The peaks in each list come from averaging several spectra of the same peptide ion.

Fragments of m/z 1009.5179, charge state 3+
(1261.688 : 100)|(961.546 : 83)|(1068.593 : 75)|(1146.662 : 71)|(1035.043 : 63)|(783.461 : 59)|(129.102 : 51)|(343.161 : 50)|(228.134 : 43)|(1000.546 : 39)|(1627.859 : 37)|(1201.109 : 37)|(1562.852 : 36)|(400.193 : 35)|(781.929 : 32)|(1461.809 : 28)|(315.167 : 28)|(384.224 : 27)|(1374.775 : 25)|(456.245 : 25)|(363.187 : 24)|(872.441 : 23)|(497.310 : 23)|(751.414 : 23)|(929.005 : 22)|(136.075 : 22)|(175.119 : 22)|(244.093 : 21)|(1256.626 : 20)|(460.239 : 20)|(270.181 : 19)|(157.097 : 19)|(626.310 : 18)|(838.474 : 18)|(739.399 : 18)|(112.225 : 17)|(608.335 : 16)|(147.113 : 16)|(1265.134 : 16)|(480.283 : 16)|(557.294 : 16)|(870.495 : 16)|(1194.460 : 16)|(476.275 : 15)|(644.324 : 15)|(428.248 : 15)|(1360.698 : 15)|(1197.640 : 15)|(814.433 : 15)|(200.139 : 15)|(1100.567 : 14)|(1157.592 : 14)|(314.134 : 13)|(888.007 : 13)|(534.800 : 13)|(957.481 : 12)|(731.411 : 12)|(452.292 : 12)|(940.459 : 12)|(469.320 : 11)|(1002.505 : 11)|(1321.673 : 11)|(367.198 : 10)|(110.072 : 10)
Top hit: GVLN[Deamidated]LQSNMPDTKPGLYEPTSPPIITDK - 75%; or GVLNLQSN[Deamidated]MPDTKPGLYEPTSPPIITDK - 20%
Localization is not certain.
Protein match: Quinoprotein glucose dehydrogenase (gcd, P15877) | Position in protein: 317-344
Ions assigned for the leading candidate:
129.102	a2
136.075	imm. Y
147.113	y1
157.097	b2
270.181	b3
314.134	internal PDT
363.187	y3
367.198	b4-18
384.224	internal TKPG
476.275	y4
480.283	b5-18
534.800	y10(2+)
608.335	b6-18
783.461	y7
814.433	y15(2+)
870.495	y8
929.005	y17(2+)
940.459	b9-18
957.481	y26(3+)
1035.043	y19(2+)
1068.593	y10
1100.567	y20(2+)
1157.592	y21(2+)
1197.640	y11
1201.109	y22(2+)
1256.626	y23-17(2+)
1265.134	y23(2+)
1321.673	y24(2+)
1360.698	y12
1627.859	y15

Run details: The specimen is from Escherichia coli. The technique used to fragment the peptides was HCD.